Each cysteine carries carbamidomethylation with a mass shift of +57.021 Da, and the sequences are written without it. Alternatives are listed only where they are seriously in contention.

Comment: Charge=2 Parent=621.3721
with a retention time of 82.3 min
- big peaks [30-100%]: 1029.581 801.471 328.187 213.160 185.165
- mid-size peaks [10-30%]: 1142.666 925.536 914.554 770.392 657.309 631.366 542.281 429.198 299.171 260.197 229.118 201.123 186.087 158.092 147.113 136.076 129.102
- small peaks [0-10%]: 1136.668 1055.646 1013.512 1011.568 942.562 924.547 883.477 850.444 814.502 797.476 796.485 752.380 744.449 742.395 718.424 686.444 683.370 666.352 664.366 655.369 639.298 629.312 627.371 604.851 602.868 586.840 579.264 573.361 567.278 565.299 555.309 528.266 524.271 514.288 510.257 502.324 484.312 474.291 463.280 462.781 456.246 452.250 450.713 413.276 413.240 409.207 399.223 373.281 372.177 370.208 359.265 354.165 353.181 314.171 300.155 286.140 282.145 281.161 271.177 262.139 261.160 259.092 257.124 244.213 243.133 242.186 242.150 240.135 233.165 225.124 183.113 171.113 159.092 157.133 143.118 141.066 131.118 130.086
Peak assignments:
147.11 y1 +K
260.20 y2 +L
373.28 y3 +I
502.32 y4 +E
631.37 y5 +E
744.45 y6 +L
801.47 y7 +G
914.55 y8 +L
1029.58 y9 +D
1142.67 y10 +L
213.16 b2 +VL
328.19 b3 +D
129.10 y1-H2O
130.09 y1-NH3
242.19 y2-H2O
484.31 y4-H2O
1011.57 y9-H2O
185.17 a2
143.12 int(LG-CO)
171.11 int(LG)
225.12 int(LE-H2O)
243.13 int(LE)
259.09 int(EE)
282.15 int(GLE-H2O)
286.14 int(DLG)
300.16 int(GLE)
354.17 int(LEE-H2O)
372.18 int(LEE)
399.22 int(LDLG)
413.24 int(LGLE)
429.20 int(GLEE)
Best candidate: VLDLGLEEILK (firm)
Chemical formula: C57H100N12O18; Theoretical neutral mass: 1240.7279 Da; Explained intensity: 57%; Bonds covered: 10 of 10; Stretches of unproven order: none
Likely interfering peptide: DLYWVGVFDK (2+, m/z 621.31): b2 229.12, y2 262.14, y3 409.21, y5 565.30, y6 664.37, y7 850.44, y8 1013.51

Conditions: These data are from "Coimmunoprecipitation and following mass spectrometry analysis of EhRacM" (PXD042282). Taxonomy: Entamoeba histolytica HM-1:IMSS. The sample: strain: HM-1:IMSS; material: trophozoites; genotype: HA-EhRacM overexpression; treatment: DSP crosslinking; medium: BIS medium; extract: anti-HA co-immunoprecipitation eluate. Digestion was done with trypsin. Instrument: Orbitrap Fusion Lumos.